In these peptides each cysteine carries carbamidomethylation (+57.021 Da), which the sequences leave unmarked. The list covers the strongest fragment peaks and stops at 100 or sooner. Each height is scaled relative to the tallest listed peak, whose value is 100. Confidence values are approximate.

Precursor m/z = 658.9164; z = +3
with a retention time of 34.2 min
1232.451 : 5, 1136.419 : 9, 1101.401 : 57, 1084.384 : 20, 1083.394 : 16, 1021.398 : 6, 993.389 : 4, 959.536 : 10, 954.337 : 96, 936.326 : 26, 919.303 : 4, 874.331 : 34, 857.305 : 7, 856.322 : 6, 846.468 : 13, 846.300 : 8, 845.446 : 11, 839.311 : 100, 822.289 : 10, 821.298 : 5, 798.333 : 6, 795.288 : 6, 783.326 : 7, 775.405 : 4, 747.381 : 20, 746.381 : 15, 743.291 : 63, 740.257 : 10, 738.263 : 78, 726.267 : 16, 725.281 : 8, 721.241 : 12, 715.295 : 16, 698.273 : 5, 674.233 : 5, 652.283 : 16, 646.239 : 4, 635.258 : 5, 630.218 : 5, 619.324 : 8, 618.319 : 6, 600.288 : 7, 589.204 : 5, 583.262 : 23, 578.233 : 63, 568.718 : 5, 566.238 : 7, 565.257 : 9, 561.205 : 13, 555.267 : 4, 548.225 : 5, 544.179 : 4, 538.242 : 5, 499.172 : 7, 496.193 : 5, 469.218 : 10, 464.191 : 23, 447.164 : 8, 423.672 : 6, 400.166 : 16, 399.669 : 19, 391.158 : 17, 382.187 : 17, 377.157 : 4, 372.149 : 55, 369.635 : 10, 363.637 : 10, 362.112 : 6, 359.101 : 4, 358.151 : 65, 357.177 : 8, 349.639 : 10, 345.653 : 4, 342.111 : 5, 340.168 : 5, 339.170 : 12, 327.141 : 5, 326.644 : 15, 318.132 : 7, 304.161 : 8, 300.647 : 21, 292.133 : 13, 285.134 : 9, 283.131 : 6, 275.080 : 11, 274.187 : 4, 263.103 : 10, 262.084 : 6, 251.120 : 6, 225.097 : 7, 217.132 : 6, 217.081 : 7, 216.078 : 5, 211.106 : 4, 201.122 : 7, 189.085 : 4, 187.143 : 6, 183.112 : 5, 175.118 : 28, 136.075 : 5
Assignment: PFHSNCMFDTCNCER (0.99)
Precursor mass error: -0.2 ppm
Matched intensity: 67%
Bond coverage: 12 of 14
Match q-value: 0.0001
Source protein: Mucin-5B (MUC5B, Q9HC84)
Neutral mass: 1973.727 Da
Peak annotations:
m/z 175.118: y1
m/z 304.161: y2
m/z 464.191: y3
m/z 578.233: y4
m/z 738.263: y5
m/z 369.635: y5++
m/z 839.311: y6
m/z 954.337: y7
m/z 1101.401: y8
m/z 1232.451: y9
m/z 382.187: b3
m/z 469.218: b4
m/z 583.262: b5
m/z 292.133: b5++
m/z 743.291: b6
m/z 372.149: b6++
m/z 874.331: b7
m/z 1021.398: b8
m/z 1136.419: b9
m/z 568.718: b9++
m/z 447.164: y3-NH3
m/z 561.205: y4-NH3
m/z 721.241: y5-NH3
m/z 821.298: y6-H2O
m/z 822.289: y6-NH3
m/z 936.326: y7-H2O
m/z 1083.394: y8-H2O
m/z 1084.384: y8-NH3
m/z 566.238: b5-NH3
m/z 283.131: b5-H2O++
m/z 725.281: b6-H2O
m/z 726.267: b6-NH3
m/z 363.637: b6-NH3++
m/z 856.322: b7-H2O
m/z 857.305: b7-NH3
m/z 217.132: a2
m/z 555.267: a5
m/z 715.295: a6
m/z 189.085: DT-CO internal
m/z 217.081: DT internal
m/z 225.097: HS internal
m/z 262.084: TC internal
m/z 263.103: FD internal
m/z 275.080: NC internal
m/z 285.134: FH internal
m/z 362.112: SNC internal
m/z 499.172: HSNC internal

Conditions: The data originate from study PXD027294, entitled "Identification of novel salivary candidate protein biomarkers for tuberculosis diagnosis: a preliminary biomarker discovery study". Sample source (organism): Homo sapiens. enzyme=trypsin. Measured on Q Exactive (HCD).